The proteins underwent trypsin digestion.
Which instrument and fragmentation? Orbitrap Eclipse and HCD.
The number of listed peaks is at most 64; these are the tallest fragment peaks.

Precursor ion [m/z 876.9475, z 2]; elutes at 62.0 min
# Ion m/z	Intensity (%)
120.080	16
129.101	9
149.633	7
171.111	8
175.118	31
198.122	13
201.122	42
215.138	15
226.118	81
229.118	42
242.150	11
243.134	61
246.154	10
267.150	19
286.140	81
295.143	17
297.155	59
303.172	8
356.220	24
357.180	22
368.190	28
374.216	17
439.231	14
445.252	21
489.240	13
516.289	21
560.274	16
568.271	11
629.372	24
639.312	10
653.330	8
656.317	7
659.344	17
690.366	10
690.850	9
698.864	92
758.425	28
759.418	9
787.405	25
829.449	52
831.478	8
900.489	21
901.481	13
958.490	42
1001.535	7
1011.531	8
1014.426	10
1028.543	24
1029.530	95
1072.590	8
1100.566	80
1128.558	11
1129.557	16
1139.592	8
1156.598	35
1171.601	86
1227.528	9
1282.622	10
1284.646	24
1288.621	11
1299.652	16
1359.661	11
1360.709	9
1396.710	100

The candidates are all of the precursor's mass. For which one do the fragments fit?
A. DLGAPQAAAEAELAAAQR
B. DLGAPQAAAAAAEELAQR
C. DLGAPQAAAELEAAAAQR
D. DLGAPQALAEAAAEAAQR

A, DLGAPQAAAEAELAAAQR. The b and y ions that match come to 19 for A, 14 for B, 17 for C and 14 for D.

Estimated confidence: almost certain, 99%
Labelled peaks:
* 175.118 = y1 +R
* 303.172 = y2 +Q
* 374.216 = y3 +A
* 445.252 = y4 +A
* 516.289 = y5 +A
* 629.372 = y6 +L
* 758.425 = y7 +E
* 829.449 = y8 +A
* 958.490 = y9 +E
* 1029.530 = y10 +A
* 1100.566 = y11 +A
* 1171.601 = y12 +A
* 1299.652 = y13 +Q
* 1396.710 = y14 +P
* 698.864 = y14²⁺
* 229.118 = b2 +DL
* 286.140 = b3 +G
* 357.180 = b4 +A
* 653.330 = b7 +PQA
* 1011.531 = y10-H2O
* 1282.622 = y13-NH3
* 201.122 = a2
* 171.111 = int. LG
* 198.122 = int. PQ-CO
* 226.118 = int. PQ
* 242.150 = int. LGA
* 297.155 = int. APQ
* 368.190 = int. APQA
* 439.231 = int. PQAAA
* 568.271 = int. PQAAAE
Probably co-isolated: LEILQQQLQVANEAR, charge 2, m/z 876.98; its peaks: b2 243.134, y2 246.154, b3 356.220, y4 489.240, y5 560.274, y6 659.344, y7 787.405, y8 900.489, y9 1028.543, y10 1156.598